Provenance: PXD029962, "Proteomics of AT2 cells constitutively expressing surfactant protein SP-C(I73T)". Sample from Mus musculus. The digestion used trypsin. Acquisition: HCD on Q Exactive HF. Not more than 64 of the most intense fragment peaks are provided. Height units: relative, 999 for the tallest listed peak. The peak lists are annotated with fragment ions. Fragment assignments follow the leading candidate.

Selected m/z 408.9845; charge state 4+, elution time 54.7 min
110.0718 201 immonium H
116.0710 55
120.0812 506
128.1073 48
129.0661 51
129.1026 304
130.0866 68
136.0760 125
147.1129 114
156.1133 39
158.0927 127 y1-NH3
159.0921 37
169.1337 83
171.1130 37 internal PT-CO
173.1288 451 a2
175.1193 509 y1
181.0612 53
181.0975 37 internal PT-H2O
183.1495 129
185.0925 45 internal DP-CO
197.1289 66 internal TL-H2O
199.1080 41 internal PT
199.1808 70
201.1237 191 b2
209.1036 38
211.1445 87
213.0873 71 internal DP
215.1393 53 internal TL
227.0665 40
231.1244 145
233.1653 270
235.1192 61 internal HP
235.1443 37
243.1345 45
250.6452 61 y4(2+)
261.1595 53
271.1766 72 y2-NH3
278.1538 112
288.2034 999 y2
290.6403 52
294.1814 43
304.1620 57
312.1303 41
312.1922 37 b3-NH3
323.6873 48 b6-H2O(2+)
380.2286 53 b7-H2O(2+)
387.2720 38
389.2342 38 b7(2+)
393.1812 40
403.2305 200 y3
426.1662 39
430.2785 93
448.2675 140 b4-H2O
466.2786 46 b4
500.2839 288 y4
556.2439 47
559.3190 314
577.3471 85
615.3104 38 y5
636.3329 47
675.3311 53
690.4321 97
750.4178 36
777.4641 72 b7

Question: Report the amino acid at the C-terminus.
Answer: R, that is, arginine.

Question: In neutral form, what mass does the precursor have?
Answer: The expression (m/z − 1.00728) × 4 evaluates to 1631.909 Da.

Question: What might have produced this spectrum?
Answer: TVKHPTLLQDPDLR
Assignment confidence: 0.99
Competing matches: none